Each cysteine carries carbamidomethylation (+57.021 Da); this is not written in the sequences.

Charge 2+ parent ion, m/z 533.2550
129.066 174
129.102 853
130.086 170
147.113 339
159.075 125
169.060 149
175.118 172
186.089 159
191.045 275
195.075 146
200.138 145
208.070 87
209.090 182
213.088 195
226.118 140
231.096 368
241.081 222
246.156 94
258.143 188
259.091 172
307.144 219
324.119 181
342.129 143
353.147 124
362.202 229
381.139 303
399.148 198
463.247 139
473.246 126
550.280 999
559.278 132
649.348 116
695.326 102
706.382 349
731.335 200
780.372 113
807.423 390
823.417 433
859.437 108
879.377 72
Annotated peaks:
m/z 129.10: y1-H2O
m/z 130.09: y1-NH3
m/z 147.11: y1
m/z 159.08: TG internal
m/z 231.10: a2
m/z 241.08: b2-H2O
m/z 258.14: y2-NH3
m/z 259.09: b2
m/z 342.13: b3-H2O
m/z 362.20: y3
m/z 399.15: b4-H2O
m/z 463.25: y4
m/z 550.28: y5
m/z 649.35: y6
m/z 706.38: y7
m/z 807.42: y8
Putative IDs: {"EETGVSTSQK": 0.99}
Modified residues: none | Molecular formula: C42H72N12O20 | Theoretical neutral mass: 1064.4986 Da | Error: -2.9 ppm | Neutral mass: 1064.495 Da | Order not fixed by the main ion series: S8-Q9

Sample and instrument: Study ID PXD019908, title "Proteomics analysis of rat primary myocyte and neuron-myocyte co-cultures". In terms of species, the sample is from Rattus norvegicus. Digestion enzyme: trypsin. Instrument | Q Exactive.